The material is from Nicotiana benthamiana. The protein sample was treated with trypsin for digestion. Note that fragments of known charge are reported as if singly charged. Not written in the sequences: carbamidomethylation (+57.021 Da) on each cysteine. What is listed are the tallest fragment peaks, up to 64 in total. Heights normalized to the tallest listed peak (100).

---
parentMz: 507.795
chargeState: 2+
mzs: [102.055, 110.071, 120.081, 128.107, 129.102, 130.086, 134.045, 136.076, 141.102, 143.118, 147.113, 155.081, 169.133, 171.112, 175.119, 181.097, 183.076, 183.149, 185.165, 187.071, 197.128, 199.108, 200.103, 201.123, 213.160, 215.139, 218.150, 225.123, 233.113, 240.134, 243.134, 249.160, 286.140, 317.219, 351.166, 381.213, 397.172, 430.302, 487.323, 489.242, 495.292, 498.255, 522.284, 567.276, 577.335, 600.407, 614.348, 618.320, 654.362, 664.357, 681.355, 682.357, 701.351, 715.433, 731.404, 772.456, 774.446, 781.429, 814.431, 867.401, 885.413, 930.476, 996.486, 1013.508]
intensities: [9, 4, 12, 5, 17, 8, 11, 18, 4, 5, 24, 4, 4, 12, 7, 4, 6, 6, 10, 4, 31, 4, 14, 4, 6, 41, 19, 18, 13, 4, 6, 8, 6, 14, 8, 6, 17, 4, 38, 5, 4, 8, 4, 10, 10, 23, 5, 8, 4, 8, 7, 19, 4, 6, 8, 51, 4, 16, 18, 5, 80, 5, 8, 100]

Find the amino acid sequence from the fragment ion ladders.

Neutral mass 1013.575 Da (precursor m/z 507.795, 2+).

y series, read from the C-terminus, beginning at water plus a proton (19.018):
y1 147.113: +128.095 = K
y2 218.150: +71.037 = A
y3 317.219: +99.069 = V
y4 430.302: +113.083 = L/I
y5 487.323: +57.021 = G
y6 600.407: +113.084 = L/I
y7 715.433: +115.026 = D
y8 772.456: +57.023 = G
Difference between MH+ and the last y ion: 242.13 = possibly E + L/I, or K + N (order not shown)

From these steps alone: (242.13 Da)GDLGLVAK. Leu and Ile weigh the same, so both are written L.

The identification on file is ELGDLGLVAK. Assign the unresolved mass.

242.13 = EL (calculated 242.127)
Whole peptide: calculated 1013.576 Da, measured 1013.575.

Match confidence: 99%
Ions assigned: {"102.055": "a1+", "129.102": "y1-H2O+", "130.086": "y1-NH3+", "147.113": "y1+", "201.123": "y2-NH3+", "215.139": "a2+", "218.150": "y2+", "225.123": "b2-H2O+", "243.134": "b2+", "286.140": "int LGD", "317.219": "y3+", "397.172": "b4-H2O+", "430.302": "y4+", "487.323": "y5+", "567.276": "b6-H2O+", "600.407": "y6+", "715.433": "y7+", "772.456": "y8+"}